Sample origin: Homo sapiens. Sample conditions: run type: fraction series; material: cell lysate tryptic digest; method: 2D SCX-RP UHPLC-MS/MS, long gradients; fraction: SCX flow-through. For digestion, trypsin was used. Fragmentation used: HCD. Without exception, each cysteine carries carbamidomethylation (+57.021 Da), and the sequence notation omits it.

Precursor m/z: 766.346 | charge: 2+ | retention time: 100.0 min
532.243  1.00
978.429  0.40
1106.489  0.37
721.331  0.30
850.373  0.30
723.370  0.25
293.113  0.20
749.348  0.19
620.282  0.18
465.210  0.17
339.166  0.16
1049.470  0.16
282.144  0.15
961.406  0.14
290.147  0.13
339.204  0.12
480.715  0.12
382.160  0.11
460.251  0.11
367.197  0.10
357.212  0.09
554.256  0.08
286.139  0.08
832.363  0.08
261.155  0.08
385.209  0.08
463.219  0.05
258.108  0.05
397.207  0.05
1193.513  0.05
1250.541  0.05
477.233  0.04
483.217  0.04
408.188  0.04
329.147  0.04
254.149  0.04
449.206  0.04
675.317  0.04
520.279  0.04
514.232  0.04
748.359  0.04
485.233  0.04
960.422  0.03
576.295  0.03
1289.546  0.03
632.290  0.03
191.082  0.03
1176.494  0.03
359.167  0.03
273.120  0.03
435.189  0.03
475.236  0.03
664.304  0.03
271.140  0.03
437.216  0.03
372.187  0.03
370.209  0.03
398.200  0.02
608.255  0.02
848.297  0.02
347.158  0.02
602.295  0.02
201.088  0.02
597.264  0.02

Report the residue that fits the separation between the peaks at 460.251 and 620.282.
They sit 160.031 apart, and that matches cysteine (C) with carbamidomethylation (residue mass 160.031).

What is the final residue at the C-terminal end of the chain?
Arginine, written R.

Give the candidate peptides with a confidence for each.
[-17.0265]-QAVGSGAQETCGLDR - secure, 99%

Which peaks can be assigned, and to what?
290.147 → y2
460.251 → y4
620.282 → y5
721.331 → y6
850.373 → y7
978.429 → y8
1049.470 → y9
1106.489 → y10
1193.513 → y11
597.264 → y11 2+
1250.541 → y12
282.144 → b3
339.166 → b4
483.217 → b6
554.256 → b7
273.120 → y2-NH3
832.363 → y7-H2O
960.422 → y8-H2O
961.406 → y8-NH3
480.715 → y8-H2O 2+
1176.494 → y11-NH3
408.188 → b5-H2O
465.210 → b6-H2O
664.304 → b8-H2O
254.149 → a3
258.108 → internal QE
286.139 → internal GLD
329.147 → internal AQE

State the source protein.
Transport and Golgi organization protein 6 homolog (TANGO6, Q9C0B7), residues 5 to 19.

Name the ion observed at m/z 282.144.
The signal at m/z 282.144 is annotated b3: the first 3 residues (QAV), charge 1+.

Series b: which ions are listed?
b3, b4, b6 and b7.

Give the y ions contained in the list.
y2, y4, y5, y6, y7, y8, y9, y10, y11 and y12.